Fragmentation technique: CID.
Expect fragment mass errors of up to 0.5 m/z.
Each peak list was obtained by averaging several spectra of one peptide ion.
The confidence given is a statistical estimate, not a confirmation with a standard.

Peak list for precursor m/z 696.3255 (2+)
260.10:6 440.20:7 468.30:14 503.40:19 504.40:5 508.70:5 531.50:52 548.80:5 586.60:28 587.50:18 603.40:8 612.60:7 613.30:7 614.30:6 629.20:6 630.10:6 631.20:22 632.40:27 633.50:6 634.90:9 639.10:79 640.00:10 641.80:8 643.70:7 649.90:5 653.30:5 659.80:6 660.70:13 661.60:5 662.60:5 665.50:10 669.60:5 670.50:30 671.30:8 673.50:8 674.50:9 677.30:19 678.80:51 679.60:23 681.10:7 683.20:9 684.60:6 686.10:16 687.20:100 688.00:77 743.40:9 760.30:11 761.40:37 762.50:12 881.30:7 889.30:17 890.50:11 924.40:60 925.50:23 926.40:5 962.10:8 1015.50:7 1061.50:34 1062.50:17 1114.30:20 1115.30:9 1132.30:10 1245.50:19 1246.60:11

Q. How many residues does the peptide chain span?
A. Number of residues: 12.

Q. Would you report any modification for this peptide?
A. No modification to report.

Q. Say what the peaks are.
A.
mz,ion
260.10,y2 +IK
503.40,y5 +GSV
632.40,y6 +E
761.40,y7 +E
924.40,y8 +Y
1061.50,y9 +H
531.50,y9 2+
639.10,y11 2+ +SQ
468.30,b4
631.20,b5 +Y
760.30,b6 +E
889.30,b7 +E
1132.30,b10 +GSV
1245.50,b11 +I
743.40,y7-H2O
613.30,b5-H2O
1015.50,b9-H2O
440.20,a4
687.20,prec-H2O 2+
504.40,y5 M+1
633.50,y6 M+1
762.50,y7 M+1
925.50,y8 M+1
1062.50,y9 M+1
1246.60,b11 M+1

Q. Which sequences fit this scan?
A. DSQHYEEGSVIK, probability 99%